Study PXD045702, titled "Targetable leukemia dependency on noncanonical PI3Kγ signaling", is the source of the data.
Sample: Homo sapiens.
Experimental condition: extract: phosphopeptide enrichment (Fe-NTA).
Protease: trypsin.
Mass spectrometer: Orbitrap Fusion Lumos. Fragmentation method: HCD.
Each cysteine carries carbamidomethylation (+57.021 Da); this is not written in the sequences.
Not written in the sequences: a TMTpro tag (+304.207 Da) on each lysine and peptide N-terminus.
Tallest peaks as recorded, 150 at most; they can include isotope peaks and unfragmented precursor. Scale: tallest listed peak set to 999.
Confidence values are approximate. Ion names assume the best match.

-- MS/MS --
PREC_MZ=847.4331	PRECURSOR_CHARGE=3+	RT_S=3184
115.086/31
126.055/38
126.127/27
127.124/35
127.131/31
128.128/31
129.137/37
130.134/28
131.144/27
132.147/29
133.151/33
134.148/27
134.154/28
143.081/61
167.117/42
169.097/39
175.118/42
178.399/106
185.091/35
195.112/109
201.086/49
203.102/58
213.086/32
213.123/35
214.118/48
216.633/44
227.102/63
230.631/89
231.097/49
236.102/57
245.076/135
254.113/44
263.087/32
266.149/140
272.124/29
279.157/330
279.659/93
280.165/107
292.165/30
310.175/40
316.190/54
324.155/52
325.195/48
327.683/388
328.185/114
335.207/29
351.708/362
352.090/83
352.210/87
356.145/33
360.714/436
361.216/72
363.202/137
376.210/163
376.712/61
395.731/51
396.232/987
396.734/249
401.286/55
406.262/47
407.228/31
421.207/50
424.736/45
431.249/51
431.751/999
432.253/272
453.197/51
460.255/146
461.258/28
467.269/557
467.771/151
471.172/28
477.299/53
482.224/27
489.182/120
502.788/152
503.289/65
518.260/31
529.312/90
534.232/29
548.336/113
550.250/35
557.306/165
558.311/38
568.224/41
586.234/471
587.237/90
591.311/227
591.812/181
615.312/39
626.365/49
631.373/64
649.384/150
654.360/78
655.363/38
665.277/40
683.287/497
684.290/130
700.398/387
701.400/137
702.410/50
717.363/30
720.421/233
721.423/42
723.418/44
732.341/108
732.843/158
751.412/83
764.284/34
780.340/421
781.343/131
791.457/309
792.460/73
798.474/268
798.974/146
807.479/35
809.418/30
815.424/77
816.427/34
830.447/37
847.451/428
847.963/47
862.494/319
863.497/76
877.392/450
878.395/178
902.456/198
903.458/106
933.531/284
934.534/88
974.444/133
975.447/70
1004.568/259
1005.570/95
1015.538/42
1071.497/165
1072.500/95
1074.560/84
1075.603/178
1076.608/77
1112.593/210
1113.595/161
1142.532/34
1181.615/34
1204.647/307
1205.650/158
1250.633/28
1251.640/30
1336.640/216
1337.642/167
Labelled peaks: y_2 = 263.087; y_4 = 489.182; y_5 = 586.234; y_6 = 683.287; y_7 = 780.340; y_8 = 877.392; y_9 = 974.444; y_10 = 1071.497; y_11 = 1142.532; y_13 = 1336.640; b_1 = 406.262; b_2 = 477.299; b_3 = 548.336; b_4 = 649.384; b_5 = 720.421; b_6 = 791.457; b_7 = 862.494; b_8 = 933.531; b_9 = 1004.568; b_10 = 1075.603; b_11 = 1204.647; y_2-H2O = 245.076; y_4-H2O = 471.172; y_5-H2O = 568.224; y_6-H2O = 665.277; b_4-H2O = 631.373; internal AAA = 214.118; internal AAE-H2O = 254.113; internal PPA = 266.149; internal AAE = 272.124; internal PPP = 292.165; internal EPP = 324.155; internal PEE = 356.145; internal PPAP = 363.202; internal PPPE = 421.207; internal PPEE = 453.197; internal PPAPP = 460.255; internal PPPPE = 518.260; internal PPPEE = 550.250; internal PPAPPP = 557.306; internal PPPPPE = 615.312; reporter ion = 126.127; reporter ion = 127.124; reporter ion = 127.131; reporter ion = 128.128; reporter ion = 129.137; reporter ion = 130.134; reporter ion = 131.144; reporter ion = 132.147; reporter ion = 133.151; reporter ion = 134.148; reporter ion = 134.154; internal PPAPP isotope = 461.258; internal PPAPPP isotope = 558.311; y_5 isotope = 587.237; y_6 isotope = 684.290; b_5 isotope = 721.423; y_7 isotope = 781.343; b_6 isotope = 792.460; b_7 isotope = 863.497; y_8 isotope = 878.395; b_8 isotope = 934.534; y_9 isotope = 975.447; b_9 isotope = 1005.570; y_10 isotope = 1072.500; b_10 isotope = 1076.608; b_11 isotope = 1205.650; y_13 isotope = 1337.642
Sequence: TAATAAAAAAEPPAPPPPPPPEED [almost certain]
PTMs: only the fixed ones | Formula: C107[13C]7H175N25[15N]2O38 | Calculated mass: 2539.2767 Da | Precursor mass error: +0.3 ppm | Explained intensity: 42% | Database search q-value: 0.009 | Protein match: Retinoblastoma-associated protein (RB1, P06400) | Position in protein: 9-32 | Taxon: Homo sapiens | Specificity: one end was not made by the enzyme | Residues the ladder does not order: P21-E22, E23-D24